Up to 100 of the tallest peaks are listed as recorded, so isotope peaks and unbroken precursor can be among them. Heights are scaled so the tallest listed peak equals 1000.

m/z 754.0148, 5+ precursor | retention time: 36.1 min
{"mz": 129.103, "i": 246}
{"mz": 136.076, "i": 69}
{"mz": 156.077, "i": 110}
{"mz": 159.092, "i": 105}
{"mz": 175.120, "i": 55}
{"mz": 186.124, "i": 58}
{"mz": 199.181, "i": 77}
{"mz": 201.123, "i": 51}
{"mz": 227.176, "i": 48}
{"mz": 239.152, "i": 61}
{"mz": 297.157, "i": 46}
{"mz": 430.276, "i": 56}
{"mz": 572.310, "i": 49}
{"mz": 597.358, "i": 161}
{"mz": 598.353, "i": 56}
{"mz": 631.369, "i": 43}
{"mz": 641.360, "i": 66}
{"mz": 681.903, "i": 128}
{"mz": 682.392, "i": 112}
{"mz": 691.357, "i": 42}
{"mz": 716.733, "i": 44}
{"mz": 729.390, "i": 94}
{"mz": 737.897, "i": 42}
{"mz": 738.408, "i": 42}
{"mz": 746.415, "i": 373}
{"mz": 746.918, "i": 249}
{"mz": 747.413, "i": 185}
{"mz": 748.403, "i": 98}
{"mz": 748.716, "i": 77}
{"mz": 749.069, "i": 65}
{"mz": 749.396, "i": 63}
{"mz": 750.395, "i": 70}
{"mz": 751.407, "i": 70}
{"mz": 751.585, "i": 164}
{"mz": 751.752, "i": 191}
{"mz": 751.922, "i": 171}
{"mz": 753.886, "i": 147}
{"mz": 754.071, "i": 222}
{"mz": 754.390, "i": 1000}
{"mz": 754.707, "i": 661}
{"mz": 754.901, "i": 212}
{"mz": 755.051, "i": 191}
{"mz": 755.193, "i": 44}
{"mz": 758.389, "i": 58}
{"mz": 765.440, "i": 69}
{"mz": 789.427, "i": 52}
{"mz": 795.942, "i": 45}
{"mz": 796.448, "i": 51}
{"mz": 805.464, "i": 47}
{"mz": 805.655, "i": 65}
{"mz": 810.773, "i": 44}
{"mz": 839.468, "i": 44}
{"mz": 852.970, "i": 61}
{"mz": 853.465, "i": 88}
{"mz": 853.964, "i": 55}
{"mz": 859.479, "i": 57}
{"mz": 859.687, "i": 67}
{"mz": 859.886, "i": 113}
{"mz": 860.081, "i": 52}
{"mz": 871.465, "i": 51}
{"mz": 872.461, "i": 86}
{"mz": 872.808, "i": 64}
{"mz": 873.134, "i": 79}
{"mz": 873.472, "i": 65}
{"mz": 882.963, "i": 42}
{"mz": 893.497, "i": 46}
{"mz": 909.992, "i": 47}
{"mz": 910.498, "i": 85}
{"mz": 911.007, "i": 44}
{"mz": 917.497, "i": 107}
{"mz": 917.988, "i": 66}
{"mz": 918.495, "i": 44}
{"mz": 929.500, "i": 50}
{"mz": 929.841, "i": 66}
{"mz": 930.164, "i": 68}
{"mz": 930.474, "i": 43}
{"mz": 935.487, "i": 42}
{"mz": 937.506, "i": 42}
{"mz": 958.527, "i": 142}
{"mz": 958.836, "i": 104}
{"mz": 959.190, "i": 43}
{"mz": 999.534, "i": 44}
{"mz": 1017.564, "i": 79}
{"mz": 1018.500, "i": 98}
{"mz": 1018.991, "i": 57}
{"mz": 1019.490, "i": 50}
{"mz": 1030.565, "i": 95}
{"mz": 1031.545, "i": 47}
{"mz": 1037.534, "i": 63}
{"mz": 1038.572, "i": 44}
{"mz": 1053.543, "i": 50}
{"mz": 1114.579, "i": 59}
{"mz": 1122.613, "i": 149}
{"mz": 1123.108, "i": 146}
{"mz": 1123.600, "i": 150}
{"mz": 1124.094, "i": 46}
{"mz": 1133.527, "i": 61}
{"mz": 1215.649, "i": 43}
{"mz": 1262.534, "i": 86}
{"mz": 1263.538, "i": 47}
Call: VRPPFPAQSGLWGKPTNINNVETWANVPHILRR selected as M+1 - 0.85
Modified residues: none
Elemental formula: C172H266N52O44
Cleavages seen: 14 of 32
Protein match: NADH:ubiquinone reductase (H+-translocating) (DEACI_0615, A0A8S0WF70)
Organism: Acididesulfobacillus acetoxydans
Order not fixed by the main ion series: V1-F5, P6-A7, S9-G10, W12-K14, P15-N17, W24-R32
Marked peaks: y1+ +R = 175.120, y10++ = 631.369, y11++ +T = 681.903, y12++ +E = 746.415, y13++ +V = 795.942, y14++ +N = 852.970, y15++ +N = 909.992, y19++ = 1122.613, y22+++ +WGK = 872.461, b5+ = 597.358, b7+ +PA = 765.440, b8+ +Q = 893.497, b10+ +SG = 1037.534, b17++ = 917.497, y12-NH3++ = 737.897, b2-NH3+ = 239.152, b7-NH3+ = 748.403, p-NH3^5 = 750.395, internal PAQ = 297.157, imm W = 159.092, y12++ isotope = 746.918, y12++ 2nd isotope = 747.413, y13++ isotope = 796.448, y14++ isotope = 853.465, y14++ 2nd isotope = 853.964, y15++ isotope = 910.498, y15++ 2nd isotope = 911.007, y19++ isotope = 1123.108, y19++ 2nd isotope = 1123.600, y19++ 3rd isotope = 1124.094

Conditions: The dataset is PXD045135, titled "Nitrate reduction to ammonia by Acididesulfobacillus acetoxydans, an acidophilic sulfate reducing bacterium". The origin of the sample is Acididesulfobacillus acetoxydans. Recorded for this sample: strain: DSM 29876; material: cells; medium: anoxic basal medium with glycerol and yeast extract; time: mid-exponential phase; treatment: sulfate as electron acceptor (20 mM sulfate). Enzyme used for proteolysis: trypsin. The spectra come from Orbitrap Exploris 480, and fragmentation was by HCD.